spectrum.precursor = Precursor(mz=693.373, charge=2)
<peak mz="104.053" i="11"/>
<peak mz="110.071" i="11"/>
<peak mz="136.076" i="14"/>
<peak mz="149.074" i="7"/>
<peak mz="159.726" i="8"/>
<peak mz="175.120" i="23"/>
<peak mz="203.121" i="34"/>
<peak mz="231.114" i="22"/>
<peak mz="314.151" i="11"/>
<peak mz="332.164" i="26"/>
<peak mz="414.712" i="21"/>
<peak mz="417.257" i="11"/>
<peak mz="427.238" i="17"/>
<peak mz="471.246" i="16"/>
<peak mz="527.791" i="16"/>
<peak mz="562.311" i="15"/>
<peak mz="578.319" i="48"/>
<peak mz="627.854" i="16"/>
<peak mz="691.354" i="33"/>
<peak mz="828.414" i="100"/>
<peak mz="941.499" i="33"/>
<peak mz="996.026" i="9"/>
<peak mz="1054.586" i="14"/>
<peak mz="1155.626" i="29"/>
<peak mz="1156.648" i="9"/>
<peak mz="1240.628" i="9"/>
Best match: MVTLLHEMQKR
Assignment confidence: 99%
Modified residues: none | Chemical formula: C59H104N18O16S2 | Theoretical neutral mass: 1384.7319 Da | Matched intensity: 88% | Bonds covered: 8 of 10 | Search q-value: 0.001 | Protein's organism: Eubacterium maltosivorans
Explained peaks:
ion	m/z
immonium M	104.05
immonium H	110.07
y1	175.12
a2	203.12
b2	231.11
b3-18	314.15
b3	332.16
y6^2	414.71
b4-18	427.24
y7^2	471.25
y8^2	527.79
y4	562.31
y9^2	578.32
y10^2	627.85
y5	691.35
y6	828.41
y7	941.50
y8	1054.59
y9	1155.63

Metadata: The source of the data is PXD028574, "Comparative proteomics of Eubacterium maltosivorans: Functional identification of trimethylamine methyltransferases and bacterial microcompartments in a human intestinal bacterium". Taxonomy: Eubacterium maltosivorans. Sample details: material: cells; medium: basal medium with 2.5 g/L peptone and 2.5 g/L yeast extract; treatment: carnitine; dose: 20 mM; time: late exponential phase. Enzyme: trypsin. Instrument used: Orbitrap Exploris 480. Fragmentation used: HCD.